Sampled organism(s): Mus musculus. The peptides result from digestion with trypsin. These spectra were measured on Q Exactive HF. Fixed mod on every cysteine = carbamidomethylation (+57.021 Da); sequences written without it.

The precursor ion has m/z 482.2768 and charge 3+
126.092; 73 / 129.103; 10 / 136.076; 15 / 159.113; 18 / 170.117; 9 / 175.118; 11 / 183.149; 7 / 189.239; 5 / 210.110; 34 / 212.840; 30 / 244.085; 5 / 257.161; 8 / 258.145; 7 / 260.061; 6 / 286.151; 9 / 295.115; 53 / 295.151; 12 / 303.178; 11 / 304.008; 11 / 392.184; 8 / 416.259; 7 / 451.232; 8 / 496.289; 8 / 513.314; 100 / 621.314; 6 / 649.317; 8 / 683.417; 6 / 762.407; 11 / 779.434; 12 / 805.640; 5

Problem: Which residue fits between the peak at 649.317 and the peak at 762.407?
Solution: gap=113.090; residue=leucine or isoleucine (L/I); residue mass=113.084

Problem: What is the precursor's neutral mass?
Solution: Neutral mass: 1443.809 Da; formula: (m/z − 1.00728) × 3.

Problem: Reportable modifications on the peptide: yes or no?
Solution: Yes, it has acetylation on K7.

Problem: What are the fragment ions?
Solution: y4 at 513.314 | immonium K(ac)-NH3 at 126.092 | immonium Y at 136.076 | y2 at 303.178 | y1 at 175.118 | b6 at 762.407 | y2-NH3 at 286.151 | b5 at 649.317 | y4-NH3 at 496.289 | internal DLY at 392.184 | y4++ at 257.161 | y3 at 416.259 | b2 at 258.145 | y5 at 683.417

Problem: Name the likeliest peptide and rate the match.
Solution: KEDLYLK(ac)PIQR
How sure: 99%
Could also be: none

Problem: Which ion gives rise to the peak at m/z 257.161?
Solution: The peak at m/z 257.161 is y4++: the last 4 residues (PIQR), charge 2+.

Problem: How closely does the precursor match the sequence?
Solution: Using the theoretical m/z of 482.2768, one obtains an error of 0.0 ppm.

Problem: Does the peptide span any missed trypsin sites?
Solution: Cleavage did not occur after K1; the total is 1.

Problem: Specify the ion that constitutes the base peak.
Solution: At m/z 513.314 the ion is y4, which denotes the last 4 residues (PIQR), charge 1+.